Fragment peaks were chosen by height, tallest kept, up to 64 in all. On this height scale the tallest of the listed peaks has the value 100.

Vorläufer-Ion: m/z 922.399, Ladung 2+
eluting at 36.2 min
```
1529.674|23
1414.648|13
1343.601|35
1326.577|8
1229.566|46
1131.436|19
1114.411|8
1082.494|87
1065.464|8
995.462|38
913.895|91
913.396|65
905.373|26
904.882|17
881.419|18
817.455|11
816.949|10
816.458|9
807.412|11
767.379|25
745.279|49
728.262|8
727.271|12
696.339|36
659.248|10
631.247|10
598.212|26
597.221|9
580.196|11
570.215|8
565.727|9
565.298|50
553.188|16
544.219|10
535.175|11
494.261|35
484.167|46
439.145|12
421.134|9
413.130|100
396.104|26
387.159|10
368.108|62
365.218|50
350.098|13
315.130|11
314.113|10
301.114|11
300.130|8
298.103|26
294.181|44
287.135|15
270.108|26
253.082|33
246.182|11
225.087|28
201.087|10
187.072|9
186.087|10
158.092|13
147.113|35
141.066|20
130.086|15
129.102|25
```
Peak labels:
147.11: y1 +K
294.18: y2 +F
365.22: y3 +A
494.26: y4 +E
565.30: y5 +A
696.34: y6 +M
767.38: y7 +A
881.42: y8 +N
995.46: y9 +N
1082.49: y10 +S
1229.57: y11 +F
1343.60: y12 +N
1414.65: y13 +A
1529.67: y14 +D
315.13: b2 +QE(cam)
129.10: y1-H2O
130.09: y1-NH3
1065.46: y10-NH3
1326.58: y12-NH3
298.10: b2-NH3
413.13: b3-NH3
484.17: b4-NH3
597.22: b5-H2O
598.21: b5-NH3
745.28: b6-NH3
1131.44: b10-NH3
287.14: a2
913.40: precursor-H2O^2
158.09: int AN-CO
186.09: int AN
187.07: int DA
201.09: int AE
300.13: int NNA
301.11: int DAN
913.90: precursor-H2O^2 13C
Peptide: QE(cam)DANFSNNAMAEAFK
Reliability: 70%
Other candidates: anything else (30%)

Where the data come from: Recorded for this sample: method: data-dependent acquisition. Enzyme used for proteolysis: trypsin. Which fragmentation method? HCD.